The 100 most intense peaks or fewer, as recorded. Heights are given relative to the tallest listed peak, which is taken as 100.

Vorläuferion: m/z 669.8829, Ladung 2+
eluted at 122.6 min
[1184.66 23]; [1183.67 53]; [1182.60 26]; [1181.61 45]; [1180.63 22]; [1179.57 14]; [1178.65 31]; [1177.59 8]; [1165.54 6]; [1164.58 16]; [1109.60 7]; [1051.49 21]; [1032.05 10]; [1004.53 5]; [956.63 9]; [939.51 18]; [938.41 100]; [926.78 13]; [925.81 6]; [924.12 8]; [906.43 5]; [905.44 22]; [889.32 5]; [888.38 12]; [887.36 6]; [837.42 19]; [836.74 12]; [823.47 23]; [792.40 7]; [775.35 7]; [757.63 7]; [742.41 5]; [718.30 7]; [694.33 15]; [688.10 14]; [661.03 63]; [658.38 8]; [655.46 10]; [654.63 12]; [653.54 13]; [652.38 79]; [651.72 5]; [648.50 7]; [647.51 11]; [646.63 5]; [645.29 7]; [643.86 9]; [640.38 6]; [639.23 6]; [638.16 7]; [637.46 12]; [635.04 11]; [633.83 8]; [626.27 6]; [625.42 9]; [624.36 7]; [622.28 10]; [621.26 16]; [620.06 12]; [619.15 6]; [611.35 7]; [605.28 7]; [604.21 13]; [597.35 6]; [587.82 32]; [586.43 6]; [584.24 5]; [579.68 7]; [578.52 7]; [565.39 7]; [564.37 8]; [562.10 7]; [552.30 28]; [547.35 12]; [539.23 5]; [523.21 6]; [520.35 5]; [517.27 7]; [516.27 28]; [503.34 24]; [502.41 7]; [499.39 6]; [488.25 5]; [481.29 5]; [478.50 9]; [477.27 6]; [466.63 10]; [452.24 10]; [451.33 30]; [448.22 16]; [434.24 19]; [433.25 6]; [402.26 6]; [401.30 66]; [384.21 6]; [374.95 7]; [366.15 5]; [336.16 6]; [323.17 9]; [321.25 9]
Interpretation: [+304.2071]-ELFEDLLR
Conf.: 0.99
Close rivals: none in contention
PTMs: a TMTpro tag on the N-terminus
Calculated mass: 1337.7516 Da
Error: -0.2 ppm
Explained intensity: 34%
Taxon: Homo sapiens
Neutral mass: 1337.751 Da
Stretches of unproven order: none
Assigned peaks: y5++ (323.17); y3-NH3 (384.21); y3 (401.30); y3 13C (402.26); b1 (434.24); y4 (516.27); y4 13C (517.27); b2 (547.35); y5 (645.29); precursor-H2O++ (661.03); b3 (694.33); y6-NH3 (775.35); y6 (792.40); b4 (823.47); y7-H2O (887.36); y7-NH3 (888.38); y7-NH3 13C (889.32); y7 (905.44); y7 13C (906.43); b5 (938.41); b5 13C (939.51); b6 (1051.49); b7 (1164.58); b7 13C (1165.54)

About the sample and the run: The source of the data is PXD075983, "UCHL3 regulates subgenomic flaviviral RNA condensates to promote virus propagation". Sample from Homo sapiens. Conditions of this sample: strain: HEK293; material: streptavidin pulldown of cell lysate; extract: biotinylated proteins (BASU proximity labelling, streptavidin enrichment); mixed conditions: ZIKV sfRNA-BoxB or control RNA motif, Zika virus or mock infection. The proteins had been digested by trypsin. Instrument and fragmentation method: Q Exactive HF, CID. Low-resolution MS/MS; allow 0.5 m/z on fragment masses.